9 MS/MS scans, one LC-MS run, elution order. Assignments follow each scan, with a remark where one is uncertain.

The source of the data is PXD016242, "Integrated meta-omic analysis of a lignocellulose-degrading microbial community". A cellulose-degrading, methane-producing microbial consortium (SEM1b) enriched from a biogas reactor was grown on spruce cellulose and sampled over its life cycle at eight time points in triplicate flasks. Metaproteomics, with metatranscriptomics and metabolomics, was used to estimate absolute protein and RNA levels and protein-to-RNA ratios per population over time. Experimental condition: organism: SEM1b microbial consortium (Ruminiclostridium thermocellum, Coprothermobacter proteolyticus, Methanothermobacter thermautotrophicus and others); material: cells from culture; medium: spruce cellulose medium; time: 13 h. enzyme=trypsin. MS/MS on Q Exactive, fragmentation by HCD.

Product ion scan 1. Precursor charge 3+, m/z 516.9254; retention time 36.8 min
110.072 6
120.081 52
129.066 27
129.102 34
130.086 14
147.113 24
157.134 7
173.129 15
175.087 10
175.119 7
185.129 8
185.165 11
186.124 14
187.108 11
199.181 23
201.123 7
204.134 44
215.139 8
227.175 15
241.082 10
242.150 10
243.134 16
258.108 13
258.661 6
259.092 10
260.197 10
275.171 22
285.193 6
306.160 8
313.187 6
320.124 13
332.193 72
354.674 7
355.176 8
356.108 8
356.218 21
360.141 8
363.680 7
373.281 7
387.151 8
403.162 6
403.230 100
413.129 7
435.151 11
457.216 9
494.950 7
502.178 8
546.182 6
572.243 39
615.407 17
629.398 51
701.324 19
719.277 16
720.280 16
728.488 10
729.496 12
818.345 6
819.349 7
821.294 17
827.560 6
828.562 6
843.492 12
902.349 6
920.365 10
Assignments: 147.113 y1 +K, 204.134 y2 +G, 275.171 y3 +A, 332.193 y4 +G, 403.230 y5 +A, 258.661 y6^2 +I, 629.398 y7 +I, 843.492 y9 +DV, 129.066 b2 +GA, 258.108 b3 +E, 387.151 b4 +E, 502.178 b5 +N[Deamidated], 821.294 b8 +GFD, 920.365 b9 +V, 129.102 y1-H2O, 130.086 y1-NH3, 186.124 y2-H2O, 187.108 y2-NH3, 902.349 b9-H2O, 157.134 int IA-CO, 185.129 int IA, 199.181 int II-CO, 227.175 int II, 241.082 int EE-H2O, 242.150 int IAG, 259.092 int EE, 313.187 int IAGA, 320.124 int N[Deamidated]GF, 435.151 int N[Deamidated]GFD, 120.081 imm(F)
First choice: GAEEN[Deamidated]GFDVIIAGAGK - 98%
Theoretical neutral mass: 1547.7468 Da | Intensity explained: 65% | From protein: N5-carboxyaminoimidazole ribonucleotide mutase (purE, A3DEV3) | Residues whose order the peaks leave open: G1-A2, G6-F7

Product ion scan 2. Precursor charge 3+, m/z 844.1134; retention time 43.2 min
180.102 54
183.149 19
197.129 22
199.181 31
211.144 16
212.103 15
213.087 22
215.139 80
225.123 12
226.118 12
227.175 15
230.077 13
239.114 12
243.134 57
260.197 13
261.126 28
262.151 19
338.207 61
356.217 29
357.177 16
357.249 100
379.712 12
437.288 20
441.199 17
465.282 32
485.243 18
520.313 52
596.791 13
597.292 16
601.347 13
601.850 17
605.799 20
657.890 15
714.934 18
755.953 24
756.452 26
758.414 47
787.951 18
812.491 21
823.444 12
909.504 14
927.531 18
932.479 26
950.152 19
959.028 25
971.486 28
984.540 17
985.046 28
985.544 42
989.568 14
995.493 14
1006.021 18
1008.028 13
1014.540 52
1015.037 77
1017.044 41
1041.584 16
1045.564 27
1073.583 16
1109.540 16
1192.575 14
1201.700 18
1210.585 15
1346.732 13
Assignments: 260.197 y2 +IK, 357.249 y3 +P, 520.313 y4 +Y, 989.568 y8, 1014.540 y17^2, 243.134 b2 +EI, 356.217 b3 +L, 225.123 b2-H2O, 338.207 b3-H2O, 485.243 b4-H2O, 215.139 a2, 357.177 int NEL, 441.199 int PDID, 1015.037 y17^2 iso1
First choice: EILM[Oxidation]PDIDNKNELNQ[Deamidated]LIYPIK - 50%; alternatively EILM[Oxidation]PDIDNKNELN[Deamidated]QLIYPIK - 35%
From protein: DUF6985 domain-containing protein (Cthe_2046, A3DH24)

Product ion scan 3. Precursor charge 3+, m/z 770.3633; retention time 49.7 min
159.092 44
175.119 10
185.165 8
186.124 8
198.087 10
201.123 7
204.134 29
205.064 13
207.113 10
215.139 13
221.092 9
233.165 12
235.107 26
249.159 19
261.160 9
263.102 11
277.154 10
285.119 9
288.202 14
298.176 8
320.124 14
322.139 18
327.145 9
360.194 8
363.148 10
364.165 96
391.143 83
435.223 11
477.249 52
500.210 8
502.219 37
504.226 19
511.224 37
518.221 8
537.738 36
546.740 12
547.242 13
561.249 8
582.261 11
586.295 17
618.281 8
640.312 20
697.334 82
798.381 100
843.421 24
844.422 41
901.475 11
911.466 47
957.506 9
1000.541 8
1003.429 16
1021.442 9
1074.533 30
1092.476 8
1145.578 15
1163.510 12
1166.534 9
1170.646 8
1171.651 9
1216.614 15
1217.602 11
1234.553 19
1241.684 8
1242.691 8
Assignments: 204.134 y2 +GK, 364.165 y3 +C[Carbamidomethyl], 477.249 y4 +L, 640.312 y5 +Y, 697.334 y6 +G, 798.381 y7 +T, 911.466 y8 +L, 1074.533 y9 +Y, 1216.614 y11 +AA, 205.064 b2 +M[Oxidation]G, 391.143 b3 +W, 504.226 b4 +L, 561.249 b5 +G, 1021.442 b10, 1092.476 b11 +A, 1163.510 b12 +A, 1234.553 b13 +A, 186.124 y2-H2O, 327.145 b3-CH4SO, 1003.429 b10-H2O, 363.148 a3, 207.113 int AY-CO, 215.139 int LT, 221.092 int GY, 235.107 int AY, 249.159 int YL-CO, 277.154 int YL, 322.139 int TGY, 435.223 int YLTG, 159.092 imm(W)
First choice: M[Oxidation]GWLGGTSNTAAAYLTGYLC[Carbamidomethyl]GK selected as M+1 - 95%
Theoretical neutral mass: 2307.0664 Da | Intensity explained: 64% | From protein: Large ribosomal subunit protein uL18 (rpl18, O26130) | Residues whose order the peaks leave open: M1-G2, G6-T10, G21-K22

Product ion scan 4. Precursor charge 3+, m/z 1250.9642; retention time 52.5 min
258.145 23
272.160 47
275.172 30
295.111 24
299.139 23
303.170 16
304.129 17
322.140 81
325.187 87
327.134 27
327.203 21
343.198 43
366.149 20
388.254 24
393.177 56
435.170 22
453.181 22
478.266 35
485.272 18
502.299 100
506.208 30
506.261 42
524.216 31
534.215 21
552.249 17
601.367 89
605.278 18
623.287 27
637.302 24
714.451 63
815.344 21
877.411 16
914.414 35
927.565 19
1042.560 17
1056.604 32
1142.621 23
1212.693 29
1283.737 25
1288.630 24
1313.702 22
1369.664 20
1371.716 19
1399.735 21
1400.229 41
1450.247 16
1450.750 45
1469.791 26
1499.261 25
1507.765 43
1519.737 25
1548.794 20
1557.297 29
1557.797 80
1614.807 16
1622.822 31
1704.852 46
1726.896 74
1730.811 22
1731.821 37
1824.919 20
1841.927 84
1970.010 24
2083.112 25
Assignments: no ion series assigned
First choice: unassigned

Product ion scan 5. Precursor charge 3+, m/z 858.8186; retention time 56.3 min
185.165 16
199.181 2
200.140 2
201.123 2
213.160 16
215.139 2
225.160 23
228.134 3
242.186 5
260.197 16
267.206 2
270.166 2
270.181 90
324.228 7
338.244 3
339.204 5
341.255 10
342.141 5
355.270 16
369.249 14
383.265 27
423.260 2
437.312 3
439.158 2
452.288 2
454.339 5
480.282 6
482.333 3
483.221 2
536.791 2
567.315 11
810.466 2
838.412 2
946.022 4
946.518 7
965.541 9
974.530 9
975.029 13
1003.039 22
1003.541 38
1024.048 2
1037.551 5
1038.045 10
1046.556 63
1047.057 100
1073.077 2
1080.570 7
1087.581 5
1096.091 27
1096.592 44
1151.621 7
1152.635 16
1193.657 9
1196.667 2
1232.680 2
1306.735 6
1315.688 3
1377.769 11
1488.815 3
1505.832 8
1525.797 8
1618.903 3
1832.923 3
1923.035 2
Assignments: 260.197 y2 +IK, 423.260 y3 +Y, 480.282 y4 +G, 567.315 y5 +S, 965.541 y8 +RIE, 1080.570 y9 +D, 1193.657 y10 +I, 1306.735 y11 +I, 1377.769 y12 +A, 1505.832 y13 +Q, 1618.903 y14 +L, 946.022 y17^2 +GTN, 974.530 y18^2 +G, 1003.039 y19^2 +G, 1046.556 y20^2 +S, 1096.091 y21^2 +V, 1152.635 y22^2 +L, 270.181 b3 +IGV, 383.265 b4 +L, 482.333 b5 +V, 1196.667 b13, 1488.815 y13-NH3, 1037.551 y20-H2O^2, 1038.045 y20-NH3^2, 1087.581 y21-NH3^2, 242.186 a3, 355.270 a4, 454.339 a5, 185.165 int VL-CO, 200.140 int NL-CO, 213.160 int VL, 228.134 int NL, 369.249 int GVLV, 946.518 y17^2 iso1, 975.029 y18^2 iso1, 1003.541 y19^2 iso1, 1047.057 y20^2 iso1, 1096.592 y21^2 iso1
First choice: IGVLVSGGGTNLQAIIDRIESGYIK selected as M+1 - 99%
Theoretical neutral mass: 2572.4225 Da | Intensity explained: 86% | From protein: Phosphoribosylglycinamide formyltransferase (purN, A3DEV0) | Residues whose order the peaks leave open: I1-V3, G9-N11, R18-E20, I24-K25

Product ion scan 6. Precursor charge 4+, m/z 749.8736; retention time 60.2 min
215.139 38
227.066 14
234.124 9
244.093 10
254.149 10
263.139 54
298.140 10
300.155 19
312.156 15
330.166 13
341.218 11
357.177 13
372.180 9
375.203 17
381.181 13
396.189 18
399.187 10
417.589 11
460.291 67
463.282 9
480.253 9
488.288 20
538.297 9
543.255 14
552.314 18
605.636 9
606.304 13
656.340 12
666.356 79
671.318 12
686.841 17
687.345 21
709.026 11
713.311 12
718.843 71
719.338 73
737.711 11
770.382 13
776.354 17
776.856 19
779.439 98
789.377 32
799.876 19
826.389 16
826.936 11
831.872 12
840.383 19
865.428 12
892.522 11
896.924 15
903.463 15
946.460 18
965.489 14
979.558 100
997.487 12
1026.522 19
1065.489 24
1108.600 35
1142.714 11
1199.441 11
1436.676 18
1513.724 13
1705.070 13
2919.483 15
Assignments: 381.181 y3 +SM[Oxidation]K, 1436.676 y12, 718.843 y12^2, 776.354 y13^2 +D, 840.383 y14^2 +Q, 896.924 y15^2 +L, 946.460 y16^2 +V, 300.155 b3 +EGI, 789.377 b7, 686.841 y12-CH4SO^2, 831.872 y14-NH3^2, 396.189 b4-H2O, 543.255 b5-H2O, 656.340 b6-H2O, 298.140 int PEA, 312.156 int DIT-H2O, 330.166 int DIT, 341.218 int VLQ, 357.177 int LQD, 375.203 int INF, 488.288 int INFI, 687.345 y12-CH4SO^2 iso1, 776.856 y13^2 iso1
First choice: EGINFIDITTVLQDPEALKEC[Carbamidomethyl]IDSM[Oxidation]K selected as M+1 - 90%
Theoretical neutral mass: 2994.4566 Da | Intensity explained: 31% | From protein: Adenine phosphoribosyltransferase (apt, A3DF48) | Residues whose order the peaks leave open: E1-I3, N4-D7, I8-T10, P15-D23, S24-K26

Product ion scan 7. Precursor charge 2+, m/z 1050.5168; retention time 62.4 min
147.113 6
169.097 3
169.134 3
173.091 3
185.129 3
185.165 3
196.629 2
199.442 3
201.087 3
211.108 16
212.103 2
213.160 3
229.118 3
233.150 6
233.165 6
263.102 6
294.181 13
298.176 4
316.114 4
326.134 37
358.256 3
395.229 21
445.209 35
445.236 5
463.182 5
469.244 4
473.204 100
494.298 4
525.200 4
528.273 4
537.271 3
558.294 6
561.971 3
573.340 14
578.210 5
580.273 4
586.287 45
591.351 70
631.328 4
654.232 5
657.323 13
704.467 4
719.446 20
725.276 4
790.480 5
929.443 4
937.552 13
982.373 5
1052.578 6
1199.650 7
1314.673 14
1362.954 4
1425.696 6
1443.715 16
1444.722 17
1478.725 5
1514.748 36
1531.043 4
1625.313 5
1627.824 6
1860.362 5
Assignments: 147.113 y1 +K, 294.181 y2 +F, 395.229 y3 +T, 494.298 y4 +V, 591.351 y5 +P, 719.446 y6 +K, 790.480 y7 +A, 937.552 y8 +F, 1052.578 y9 +D, 1199.650 y10 +F, 1314.673 y11 +D, 1443.715 y12 +E, 1514.748 y13 +A, 1627.824 y14 +I, 211.108 b2 +IN[Ammonia-loss], 326.134 b3 +D, 473.204 b4 +F, 586.287 b5 +I, 657.323 b6 +A, 573.340 y5-H2O, 1425.696 y12-H2O, 445.209 a4, 558.294 a5, 173.091 int AE-CO, 185.129 int IA, 201.087 int AE, 263.102 int DF, 298.176 int PVT, 316.114 int AED, 463.182 int AEDF, 525.200 int DFDF, 1444.722 y12 iso1
First choice: IN[Ammonia-loss]DFIAEDFDFAKPVTFK - 75%

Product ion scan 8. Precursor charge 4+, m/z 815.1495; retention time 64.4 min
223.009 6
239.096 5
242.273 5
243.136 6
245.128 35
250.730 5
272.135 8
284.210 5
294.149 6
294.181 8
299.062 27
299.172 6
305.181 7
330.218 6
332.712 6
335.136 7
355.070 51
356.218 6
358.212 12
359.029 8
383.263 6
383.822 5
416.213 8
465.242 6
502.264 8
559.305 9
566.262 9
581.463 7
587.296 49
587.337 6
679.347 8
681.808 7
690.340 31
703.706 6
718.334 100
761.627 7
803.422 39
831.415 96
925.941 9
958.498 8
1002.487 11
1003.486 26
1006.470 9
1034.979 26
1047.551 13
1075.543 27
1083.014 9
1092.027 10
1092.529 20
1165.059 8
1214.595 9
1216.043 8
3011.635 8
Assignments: 305.181 y3 +GTK, 566.262 y5 +NM[Oxidation], 679.347 y6 +L, 1002.487 y8 +HW, 1006.470 y16^2, 1034.979 y17^2 +G, 1165.059 y19^2 +FI, 272.135 b2 +RD, 587.296 b5 +PFA, 294.149 b5^2, 718.334 b6 +M, 831.415 b7 +L, 416.213 b7^2, 1075.543 b9 +PF, 925.941 b16^2, 502.264 y5-CH4SO, 1083.014 y18-NH3^2, 690.340 a6, 803.422 a7, 1047.551 a9, 245.128 int PF, 335.136 int GYN, 358.212 int LPF, 1003.486 y8 iso1
First choice: RDPFAMLPFIGYNVNDYLQHWLNM[Oxidation]GTK selected as M+1 - 99%
Theoretical neutral mass: 3255.5634 Da | Intensity explained: 67% | From protein: Phosphoenolpyruvate carboxykinase [GTP] (pckG, A3DJE3) | Residues whose order the peaks leave open: R1-D2, P3-A5, Y12-D16, Y17-Q19, H20-W21, N23-M24, G25-K27

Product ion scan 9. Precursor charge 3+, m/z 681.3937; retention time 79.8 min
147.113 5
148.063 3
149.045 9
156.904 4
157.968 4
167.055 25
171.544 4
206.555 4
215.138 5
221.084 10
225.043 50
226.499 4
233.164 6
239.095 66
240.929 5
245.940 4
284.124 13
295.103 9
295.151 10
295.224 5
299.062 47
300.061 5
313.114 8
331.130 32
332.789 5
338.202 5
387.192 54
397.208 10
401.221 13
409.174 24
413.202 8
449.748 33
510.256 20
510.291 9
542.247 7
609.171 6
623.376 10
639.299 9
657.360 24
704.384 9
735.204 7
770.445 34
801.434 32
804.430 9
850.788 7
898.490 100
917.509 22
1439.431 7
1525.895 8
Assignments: 147.113 y1 +K, 704.384 y6, 801.434 y7 +P, 401.221 y7^2, 898.490 y8 +P, 449.748 y8^2, 657.360 b6, 770.445 b7 +I, 917.509 b8 +F, 284.124 int PDA, 397.208 int PDAI, 413.202 int PSLD, 510.256 int PPSLD, 510.291 int PDAIL, 542.247 int PSLDE, 623.376 int PDAILI, 639.299 int PPSLDE
First choice: FPDAILIFLLPPSLDELK selected as M+1 - 90%
Theoretical neutral mass: 2040.1547 Da | Intensity explained: 44% | From protein: Guanylate kinase (gmk, B5Y9P6) | Residues whose order the peaks leave open: F1-L6, S13-L17